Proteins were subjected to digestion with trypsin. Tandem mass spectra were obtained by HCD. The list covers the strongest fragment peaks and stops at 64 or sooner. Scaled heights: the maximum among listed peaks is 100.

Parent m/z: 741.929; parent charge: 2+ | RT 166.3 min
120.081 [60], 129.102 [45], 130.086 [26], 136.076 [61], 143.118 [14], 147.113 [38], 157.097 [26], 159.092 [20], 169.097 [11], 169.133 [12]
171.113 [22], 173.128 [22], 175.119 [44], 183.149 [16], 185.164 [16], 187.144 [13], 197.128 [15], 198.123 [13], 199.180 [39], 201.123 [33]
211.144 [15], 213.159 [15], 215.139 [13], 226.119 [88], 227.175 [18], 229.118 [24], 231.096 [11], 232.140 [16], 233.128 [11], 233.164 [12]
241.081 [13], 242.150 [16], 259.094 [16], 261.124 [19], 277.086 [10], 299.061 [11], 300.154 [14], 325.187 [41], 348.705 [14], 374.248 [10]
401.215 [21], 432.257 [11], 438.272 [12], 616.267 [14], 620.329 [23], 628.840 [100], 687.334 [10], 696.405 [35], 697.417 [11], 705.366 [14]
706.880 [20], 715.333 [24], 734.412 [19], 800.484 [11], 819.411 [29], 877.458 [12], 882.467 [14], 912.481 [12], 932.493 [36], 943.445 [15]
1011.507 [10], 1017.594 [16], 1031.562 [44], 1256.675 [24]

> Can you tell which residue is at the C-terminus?
R, arginine.

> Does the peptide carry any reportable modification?
No, nothing to report.

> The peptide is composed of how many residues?
The peptide is 13 residues long.

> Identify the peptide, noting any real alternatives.
LLPQVLNSWSIGR
Confidence: 99%
Close rivals: none in contention

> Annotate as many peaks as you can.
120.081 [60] n/a, 129.102 [45] n/a, 130.086 [26] n/a, 136.076 [61] n/a, 143.118 [14] n/a, 147.113 [38] n/a, 157.097 [26] n/a, 159.092 [20] imm(W), 169.097 [11] n/a, 169.133 [12] n/a
171.113 [22] n/a, 173.128 [22] n/a, 175.119 [44] y1, 183.149 [16] n/a, 185.164 [16] n/a, 187.144 [13] n/a, 197.128 [15] n/a, 198.123 [13] n/a, 199.180 [39] a2, 201.123 [33] n/a
211.144 [15] n/a, 213.159 [15] n/a, 215.139 [13] n/a, 226.119 [88] n/a, 227.175 [18] b2, 229.118 [24] n/a, 231.096 [11] n/a, 232.140 [16] y2, 233.128 [11] n/a, 233.164 [12] n/a
241.081 [13] n/a, 242.150 [16] n/a, 259.094 [16] n/a, 261.124 [19] n/a, 277.086 [10] n/a, 299.061 [11] n/a, 300.154 [14] n/a, 325.187 [41] internal PQV, 348.705 [14] n/a, 374.248 [10] n/a
401.215 [21] n/a, 432.257 [11] y4, 438.272 [12] internal LPQV, 616.267 [14] n/a, 620.329 [23] y11-NH3(2+), 628.840 [100] y11(2+), 687.334 [10] n/a, 696.405 [35] n/a, 697.417 [11] n/a, 705.366 [14] y6
706.880 [20] n/a, 715.333 [24] n/a, 734.412 [19] n/a, 800.484 [11] n/a, 819.411 [29] y7, 877.458 [12] n/a, 882.467 [14] n/a, 912.481 [12] n/a, 932.493 [36] y8, 943.445 [15] n/a
1011.507 [10] n/a, 1017.594 [16] n/a, 1031.562 [44] y9, 1256.675 [24] y11

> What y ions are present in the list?
y1, y2, y4, y6, y7, y8, y9 and y11.

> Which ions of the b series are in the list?
b2.

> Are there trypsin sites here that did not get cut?
Count: 0.